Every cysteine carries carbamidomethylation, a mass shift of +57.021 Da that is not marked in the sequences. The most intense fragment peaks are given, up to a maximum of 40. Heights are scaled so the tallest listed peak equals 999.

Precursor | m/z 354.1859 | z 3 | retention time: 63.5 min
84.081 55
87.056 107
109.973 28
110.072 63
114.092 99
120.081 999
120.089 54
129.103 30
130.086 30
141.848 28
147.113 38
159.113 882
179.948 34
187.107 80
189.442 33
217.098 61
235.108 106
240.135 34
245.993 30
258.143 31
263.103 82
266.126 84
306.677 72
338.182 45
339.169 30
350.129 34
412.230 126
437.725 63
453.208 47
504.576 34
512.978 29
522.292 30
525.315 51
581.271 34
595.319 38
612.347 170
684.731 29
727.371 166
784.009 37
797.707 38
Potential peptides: {"SVFDSLHQK": "99%"}
PTMs: none
Formula: C47H73N13O15
Theoretical neutral mass: 1059.5349 Da
Share of listed intensity explained: 80%
Backbone bonds with an ion: 6 of 8
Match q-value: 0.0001
Neutral mass: 1059.536 Da
Annotated peaks: 84.081 = immonium K-NH3; 110.072 = immonium H; 120.081 = immonium F; 129.103 = y1-H2O; 130.086 = y1-NH3; 147.113 = y1; 159.113 = a2; 187.107 = b2; 235.108 = internal-FD-CO; 258.143 = y2-NH3; 263.103 = internal-FD; 266.126 = internal-HQ; 306.677 = y5^2; 338.182 = internal-SLH; 412.230 = y3; 437.725 = y7^2; 453.208 = internal-DSLH; 525.315 = y4; 595.319 = y5-NH3; 612.347 = y5; 727.371 = y6

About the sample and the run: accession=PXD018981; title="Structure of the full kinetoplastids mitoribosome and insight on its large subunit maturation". Species in the dataset: Leishmania tarentolae and Trypanosoma cruzi cruzi. Proteins were digested with trypsin. Data were collected on Q Exactive.